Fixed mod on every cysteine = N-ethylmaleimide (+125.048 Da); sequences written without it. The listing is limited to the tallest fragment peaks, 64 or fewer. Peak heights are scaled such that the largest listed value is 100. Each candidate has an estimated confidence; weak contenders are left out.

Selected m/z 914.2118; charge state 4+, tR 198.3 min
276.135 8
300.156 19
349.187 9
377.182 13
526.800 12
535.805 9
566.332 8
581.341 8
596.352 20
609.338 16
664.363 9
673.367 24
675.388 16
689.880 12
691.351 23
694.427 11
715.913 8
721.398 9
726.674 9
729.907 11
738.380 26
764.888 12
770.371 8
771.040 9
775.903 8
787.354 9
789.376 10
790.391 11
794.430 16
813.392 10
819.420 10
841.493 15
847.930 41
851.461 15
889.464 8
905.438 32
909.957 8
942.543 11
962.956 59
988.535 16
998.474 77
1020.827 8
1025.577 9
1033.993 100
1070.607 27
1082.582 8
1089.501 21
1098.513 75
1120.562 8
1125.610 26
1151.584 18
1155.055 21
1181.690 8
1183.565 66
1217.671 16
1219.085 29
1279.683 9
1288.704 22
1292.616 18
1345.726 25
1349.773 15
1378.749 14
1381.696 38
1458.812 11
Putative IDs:
- KPLNQIFTQFAGLEAADDGSGDVKYHLGTYIER (99%)
Elemental formula: C164H249N43O52; Theoretical neutral mass: 3652.8162 Da; Mass error: +0.5 ppm; Explained intensity: 78%; Source protein: 2-oxoglutarate dehydrogenase, mitochondrial (Ogdh1, A8JNU6)
Peaks accounted for: 738.380 [y6] | 851.461 [y7] | 1151.584 [y9] | 1279.683 [y10] | 1378.749 [y11] | 689.880 [y11²⁺] | 775.903 [y13²⁺] | 819.420 [y14²⁺] | 847.930 [y15²⁺] | 905.438 [y16²⁺] | 962.956 [y17²⁺] | 998.474 [y18²⁺] | 1033.993 [y19²⁺] | 1098.513 [y20²⁺] | 1155.055 [y21²⁺] | 770.371 [y21³⁺] | 1183.565 [y22²⁺] | 789.376 [y22³⁺] | 1219.085 [y23²⁺] | 1292.616 [y24²⁺] | 581.341 [b5] | 694.427 [b6] | 841.493 [b7] | 942.543 [b8] | 1070.607 [b9] | 535.805 [b9²⁺] | 1217.671 [b10] | 609.338 [b10²⁺] | 1288.704 [b11] | 1345.726 [b12] | 673.367 [b12²⁺] | 1458.812 [b13] | 729.907 [b13²⁺] | 794.430 [b14²⁺] | 1089.501 [y20-H2O²⁺] | 526.800 [b9-H2O²⁺] | 664.363 [b12-H2O²⁺] | 721.398 [b13-NH3²⁺] | 909.957 [parent-NH3⁴⁺] | 276.135 [int(QF)] | 300.156 [int(GLE)] | 377.182 [int(FTQ)] | 566.332 [int(PLNQI)]

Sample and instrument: Organism(s): Drosophila melanogaster. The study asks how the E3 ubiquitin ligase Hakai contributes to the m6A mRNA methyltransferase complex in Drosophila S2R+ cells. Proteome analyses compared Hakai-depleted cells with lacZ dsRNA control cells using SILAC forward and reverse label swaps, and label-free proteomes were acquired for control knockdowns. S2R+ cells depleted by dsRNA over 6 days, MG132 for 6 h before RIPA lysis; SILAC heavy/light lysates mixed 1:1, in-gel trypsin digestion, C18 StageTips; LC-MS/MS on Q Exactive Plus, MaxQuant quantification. Sample conditions: strain: S2R+; material: cells; genotype: control knockdown (lacZ dsRNA). For digestion, trypsin was used. Acquired on Q Exactive Plus with HCD.